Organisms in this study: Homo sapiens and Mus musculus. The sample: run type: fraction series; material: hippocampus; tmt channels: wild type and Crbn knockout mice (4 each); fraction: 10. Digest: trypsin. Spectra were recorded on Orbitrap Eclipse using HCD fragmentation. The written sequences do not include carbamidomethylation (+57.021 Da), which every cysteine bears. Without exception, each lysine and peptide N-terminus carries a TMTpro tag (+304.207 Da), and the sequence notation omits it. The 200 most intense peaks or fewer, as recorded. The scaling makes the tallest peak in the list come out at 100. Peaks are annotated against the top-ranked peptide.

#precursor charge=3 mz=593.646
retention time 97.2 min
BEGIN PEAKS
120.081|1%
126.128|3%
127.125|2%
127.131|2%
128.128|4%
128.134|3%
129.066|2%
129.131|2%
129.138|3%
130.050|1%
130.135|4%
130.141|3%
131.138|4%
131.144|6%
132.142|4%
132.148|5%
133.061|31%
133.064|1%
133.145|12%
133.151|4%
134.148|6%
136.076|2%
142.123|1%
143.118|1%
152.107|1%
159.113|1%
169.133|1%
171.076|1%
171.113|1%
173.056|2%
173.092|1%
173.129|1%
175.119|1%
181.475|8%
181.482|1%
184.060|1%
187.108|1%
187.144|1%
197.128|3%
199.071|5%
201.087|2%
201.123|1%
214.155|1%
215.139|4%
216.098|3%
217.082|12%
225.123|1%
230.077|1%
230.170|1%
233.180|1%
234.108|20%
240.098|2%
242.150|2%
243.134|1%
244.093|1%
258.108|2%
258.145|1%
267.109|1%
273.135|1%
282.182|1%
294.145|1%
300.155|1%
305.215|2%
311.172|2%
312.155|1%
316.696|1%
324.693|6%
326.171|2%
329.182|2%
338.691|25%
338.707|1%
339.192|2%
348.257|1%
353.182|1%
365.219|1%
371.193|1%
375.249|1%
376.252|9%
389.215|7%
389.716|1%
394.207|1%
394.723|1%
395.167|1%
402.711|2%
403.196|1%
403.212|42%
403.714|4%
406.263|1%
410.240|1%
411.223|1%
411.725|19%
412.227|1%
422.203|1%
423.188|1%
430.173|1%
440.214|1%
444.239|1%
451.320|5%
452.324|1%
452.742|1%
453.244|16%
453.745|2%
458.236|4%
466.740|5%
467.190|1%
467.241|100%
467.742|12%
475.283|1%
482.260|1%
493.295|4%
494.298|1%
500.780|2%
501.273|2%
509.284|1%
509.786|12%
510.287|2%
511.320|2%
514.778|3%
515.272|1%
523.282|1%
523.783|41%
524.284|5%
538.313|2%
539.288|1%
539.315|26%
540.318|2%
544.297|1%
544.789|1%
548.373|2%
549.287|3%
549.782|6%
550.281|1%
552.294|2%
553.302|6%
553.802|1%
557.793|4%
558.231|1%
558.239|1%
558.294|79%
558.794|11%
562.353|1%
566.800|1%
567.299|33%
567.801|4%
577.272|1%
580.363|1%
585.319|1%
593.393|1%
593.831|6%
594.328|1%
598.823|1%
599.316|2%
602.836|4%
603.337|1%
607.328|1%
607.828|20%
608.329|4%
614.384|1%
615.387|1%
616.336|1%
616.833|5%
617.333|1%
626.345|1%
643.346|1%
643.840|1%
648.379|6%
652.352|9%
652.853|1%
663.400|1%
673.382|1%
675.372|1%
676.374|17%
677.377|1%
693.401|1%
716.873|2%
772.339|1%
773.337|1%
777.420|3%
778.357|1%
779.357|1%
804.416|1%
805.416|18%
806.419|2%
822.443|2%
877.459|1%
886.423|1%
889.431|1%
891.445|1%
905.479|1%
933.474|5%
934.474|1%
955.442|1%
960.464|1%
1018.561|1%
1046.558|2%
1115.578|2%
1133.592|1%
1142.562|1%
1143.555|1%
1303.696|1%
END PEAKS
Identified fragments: tag reporter 126.128, tag reporter 127.125, tag reporter 127.131, tag reporter 128.128, tag reporter 128.134, tag reporter 129.131, tag reporter 129.138, tag reporter 130.135, tag reporter 130.141, tag reporter 131.138, tag reporter 131.144, tag reporter 132.142, tag reporter 132.148, tag reporter 133.145, tag reporter 133.151, tag reporter 134.148, immonium Y 136.076, internal-VA-CO 143.118, internal-SV-CO 159.113, internal-VA 171.113, internal-AE-CO 173.092, internal-LS-CO 173.129, internal-SV 187.108, internal-IT-CO 187.144, internal-IT-H2O 197.128, internal-AE 201.087, internal-LS 201.123, internal-QL-CO 214.155, internal-IT 215.139, y2-H2O 216.098, y2-NH3 217.082, internal-EI-H2O 225.123, y2 234.108, internal-EQ-H2O 240.098, internal-QL 242.150, internal-EI 243.134, internal-EQ 258.108, internal-SVA 258.145, internal-HE 267.109, internal-VAE 300.155, cleaved tag 305.215, y3-H2O 329.182, b3++ 338.691, b3++ iso1 339.192, a1 348.257, internal-EQL-H2O 353.182, internal-EQL 371.193, b1 376.252, b4-H2O++ 394.207, internal-HEQ 395.167, b4++ 403.212, b4++ iso1 403.714, internal-YHE 430.173, b5-H2O++ 458.236, b5++ 467.241, b5++ iso1 467.742, a2 511.320, b6-H2O++ 514.778, b6-NH3++ 515.272, b6++ 523.783, b6++ iso1 524.284, b2 539.315, b2 iso1 540.318, internal-YHEQ 558.231, b7-H2O++ 558.294, b7-H2O++ iso1 558.794, b7++ 567.299, b7++ iso1 567.801, b8-H2O++ 607.828, b8-H2O++ iso1 608.329, b8++ 616.833, b8++ iso1 617.333, b9-H2O++ 643.346, b9-NH3++ 643.840, a3 648.379, b9++ 652.352, b9++ iso1 652.853, b3 676.374, b3 iso1 677.377, b10++ 716.873, a4 777.420, b4 805.416, b4 iso1 806.419, a5 905.479, b5 933.474, b5 iso1 934.474, a6 1018.561, b6 1046.558, b7-H2O 1115.578, b7 1133.592, b9 1303.696
Possible sequences:
* AYHEQLSVAEITN: 99%
Modifications: only the fixed ones
Molecular formula: C72[13C]7H124N18[15N]2O26
Calculated mass: 1777.9171 Da
Bonds covered: 11 of 12
Measured neutral mass: 1777.916 Da
Cleavage: one end was not made by the enzyme
Stretches of unproven order: T12-N13